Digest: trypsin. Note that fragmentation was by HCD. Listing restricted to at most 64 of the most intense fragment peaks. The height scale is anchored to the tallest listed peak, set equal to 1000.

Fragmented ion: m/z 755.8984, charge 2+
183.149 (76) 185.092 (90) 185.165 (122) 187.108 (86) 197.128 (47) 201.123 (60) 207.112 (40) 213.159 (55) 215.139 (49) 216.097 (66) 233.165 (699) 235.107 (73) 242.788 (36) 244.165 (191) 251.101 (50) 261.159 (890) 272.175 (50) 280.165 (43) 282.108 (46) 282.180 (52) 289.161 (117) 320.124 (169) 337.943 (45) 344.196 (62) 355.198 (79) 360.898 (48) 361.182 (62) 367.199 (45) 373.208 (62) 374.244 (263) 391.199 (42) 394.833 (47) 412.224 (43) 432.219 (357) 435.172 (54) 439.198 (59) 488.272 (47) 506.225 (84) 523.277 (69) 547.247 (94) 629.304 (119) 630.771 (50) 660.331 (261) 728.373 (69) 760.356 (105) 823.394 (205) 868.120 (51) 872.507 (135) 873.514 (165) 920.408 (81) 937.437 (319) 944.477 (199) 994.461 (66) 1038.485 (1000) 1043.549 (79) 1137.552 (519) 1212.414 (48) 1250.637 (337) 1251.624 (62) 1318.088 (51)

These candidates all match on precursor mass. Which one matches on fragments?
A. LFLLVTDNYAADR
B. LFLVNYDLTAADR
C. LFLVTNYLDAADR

LFLVTNYLDAADR (C). Ion matches (b and y): 6 for A, 7 for B and 11 for C.

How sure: very strong
Ions assigned: int(LV-CO) at 185.165, int(VT) at 201.123, int(LV) at 213.159, int(TN) at 216.097, a2 at 233.165, b2 at 261.159, y3 at 361.182, b3 at 374.244, int(NYL) at 391.199, y4 at 432.219, int(NYLD) at 506.225, y5 at 547.247, y6 at 660.331, y7 at 823.394, y8-NH3 at 920.408, y8 at 937.437, y9 at 1038.485, y10 at 1137.552, y11 at 1250.637